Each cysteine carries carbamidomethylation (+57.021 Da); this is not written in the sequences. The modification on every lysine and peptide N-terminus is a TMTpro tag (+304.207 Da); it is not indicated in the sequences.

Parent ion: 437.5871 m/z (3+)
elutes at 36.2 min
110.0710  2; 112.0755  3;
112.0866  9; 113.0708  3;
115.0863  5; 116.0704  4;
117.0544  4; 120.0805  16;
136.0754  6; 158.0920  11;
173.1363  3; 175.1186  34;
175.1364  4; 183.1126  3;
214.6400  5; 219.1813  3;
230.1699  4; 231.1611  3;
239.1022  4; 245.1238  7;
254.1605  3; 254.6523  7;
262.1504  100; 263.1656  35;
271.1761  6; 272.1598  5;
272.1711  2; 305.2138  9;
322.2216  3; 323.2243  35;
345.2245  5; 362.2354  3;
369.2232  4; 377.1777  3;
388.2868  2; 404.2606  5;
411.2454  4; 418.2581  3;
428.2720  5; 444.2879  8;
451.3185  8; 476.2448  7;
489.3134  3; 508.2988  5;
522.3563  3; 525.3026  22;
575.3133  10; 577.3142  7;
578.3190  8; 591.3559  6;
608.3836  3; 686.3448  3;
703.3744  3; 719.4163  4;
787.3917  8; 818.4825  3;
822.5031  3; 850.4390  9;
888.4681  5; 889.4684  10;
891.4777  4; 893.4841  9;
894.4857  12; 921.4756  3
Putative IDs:
#1 RFQVVDSR	99%
Elemental formula: C51[13C]7H96N16[15N]2O16
Calculated monoisotopic mass: 1309.7427 Da
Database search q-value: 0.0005
Protein's organism: Homo sapiens
Observed mass: 1309.739 Da
Residues the ladder does not order: none
Fragment matches:
m/z 175.1186: y1+
m/z 262.1504: y2+
m/z 377.1777: y3+
m/z 476.2448: y4+
m/z 575.3133: y5+
m/z 703.3744: y6+
m/z 850.4390: y7+
m/z 231.1611: b1++
m/z 608.3836: b2+
m/z 418.2581: b4++
m/z 525.3026: b6++
m/z 158.0920: y1-NH3+
m/z 245.1238: y2-NH3+
m/z 686.3448: y6-NH3+
m/z 591.3559: b2-NH3+
m/z 719.4163: b3-NH3+
m/z 818.4825: b4-NH3+
m/z 112.0866: imm R-NH3
m/z 120.0805: imm F
m/z 305.2138: cleaved tag

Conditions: Source species: Homo sapiens. Digested with trypsin. Instrument = Orbitrap Exploris 480; fragmentation = HCD.